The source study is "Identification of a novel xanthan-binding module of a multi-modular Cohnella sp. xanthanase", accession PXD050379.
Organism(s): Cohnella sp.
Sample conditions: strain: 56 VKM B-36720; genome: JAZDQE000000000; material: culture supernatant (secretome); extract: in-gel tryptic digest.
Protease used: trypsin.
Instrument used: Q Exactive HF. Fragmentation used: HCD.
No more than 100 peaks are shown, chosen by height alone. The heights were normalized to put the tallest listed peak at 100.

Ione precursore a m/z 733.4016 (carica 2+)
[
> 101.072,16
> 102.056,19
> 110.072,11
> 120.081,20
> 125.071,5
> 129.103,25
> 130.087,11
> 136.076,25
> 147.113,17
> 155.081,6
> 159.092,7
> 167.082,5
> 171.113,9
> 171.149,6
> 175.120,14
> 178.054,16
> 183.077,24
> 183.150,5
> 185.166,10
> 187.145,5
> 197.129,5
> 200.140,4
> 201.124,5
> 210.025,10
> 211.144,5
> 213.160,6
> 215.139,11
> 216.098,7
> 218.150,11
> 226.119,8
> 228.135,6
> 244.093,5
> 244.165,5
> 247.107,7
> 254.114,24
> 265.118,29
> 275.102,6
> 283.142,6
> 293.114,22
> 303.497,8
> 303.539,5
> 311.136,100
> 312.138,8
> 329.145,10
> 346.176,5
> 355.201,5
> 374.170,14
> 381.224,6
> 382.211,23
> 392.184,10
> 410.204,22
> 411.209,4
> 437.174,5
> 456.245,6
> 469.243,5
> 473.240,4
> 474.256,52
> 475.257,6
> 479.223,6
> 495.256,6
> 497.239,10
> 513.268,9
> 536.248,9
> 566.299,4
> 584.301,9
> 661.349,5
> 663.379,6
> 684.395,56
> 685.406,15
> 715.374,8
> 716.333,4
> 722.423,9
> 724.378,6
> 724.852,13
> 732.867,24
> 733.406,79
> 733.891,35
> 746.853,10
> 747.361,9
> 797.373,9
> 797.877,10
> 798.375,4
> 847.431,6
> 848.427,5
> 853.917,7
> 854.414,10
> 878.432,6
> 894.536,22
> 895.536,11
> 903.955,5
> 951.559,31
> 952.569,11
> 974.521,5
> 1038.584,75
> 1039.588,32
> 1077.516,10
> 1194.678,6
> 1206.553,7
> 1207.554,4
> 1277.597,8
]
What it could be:
1. [Acetyl]-TGAGVSGPIPLPTEK - 0.40
Neutral mass: 1464.789 Da
Fragment ions: imm E = 102.06; y1-H2O = 129.10; y1-NH3 = 130.09; y1 = 147.11; GP internal = 155.08; b2-H2O = 183.08; PI-CO internal = 183.15; PI internal = 211.14; AGV internal = 228.14; b3-H2O = 254.11; b4-H2O = 311.14; b4-H2O isotope = 312.14; b4 = 329.15; SGPI internal = 355.20; b5-H2O = 410.20; b5-H2O isotope = 411.21; y4-H2O = 456.25; y4 = 474.26; y4 isotope = 475.26; b6-H2O = 497.24; y6 = 684.40; p++ = 733.41; y8 = 894.54; y8 isotope = 895.54; y9 = 951.56; y9 isotope = 952.57; b11-H2O = 974.52; y10 = 1038.58; y10 isotope = 1039.59; y12 = 1194.68